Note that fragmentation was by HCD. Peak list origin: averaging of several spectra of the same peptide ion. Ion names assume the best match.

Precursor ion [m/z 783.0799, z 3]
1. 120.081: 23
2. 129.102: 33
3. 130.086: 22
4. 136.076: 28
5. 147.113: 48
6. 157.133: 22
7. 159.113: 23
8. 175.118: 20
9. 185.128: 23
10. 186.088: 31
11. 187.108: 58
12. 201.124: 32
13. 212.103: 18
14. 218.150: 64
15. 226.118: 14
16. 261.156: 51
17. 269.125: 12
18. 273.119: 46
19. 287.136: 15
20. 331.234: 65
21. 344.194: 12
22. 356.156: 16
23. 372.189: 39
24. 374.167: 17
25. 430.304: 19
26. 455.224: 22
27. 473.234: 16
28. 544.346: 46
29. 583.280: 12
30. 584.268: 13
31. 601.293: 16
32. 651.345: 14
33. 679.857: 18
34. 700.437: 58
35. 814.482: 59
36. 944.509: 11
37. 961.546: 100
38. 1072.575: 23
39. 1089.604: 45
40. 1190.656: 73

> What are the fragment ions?
120.081 immonium F
129.102 y_1-18
130.086 y_1-17
147.113 y_1
157.133 int. LA-28
159.113 int. VS-28
185.128 int. LA
187.108 int. VS
201.124 y_2-17
218.150 y_2
331.234 y_3
430.304 y_4
544.346 y_5
651.345 y_12-17^2+
700.437 y_7
814.482 y_8
961.546 y_9
1072.575 y_10-17
1089.604 y_10
1190.656 y_11

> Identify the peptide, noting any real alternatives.
LEEIDRVSSQTQFNGVNVLAK (prob. 0.99)

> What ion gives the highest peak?
Assignment for m/z 961.546: y_9, i.e. the last 9 residues (FNGVNVLAK), charge 1+.

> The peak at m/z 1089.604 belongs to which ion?
It is y_10 at m/z 1089.604: the last 10 residues (QFNGVNVLAK), charge 1+.

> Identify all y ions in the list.
y1, y2, y3, y4, y5, y7, y8, y9, y10 and y11.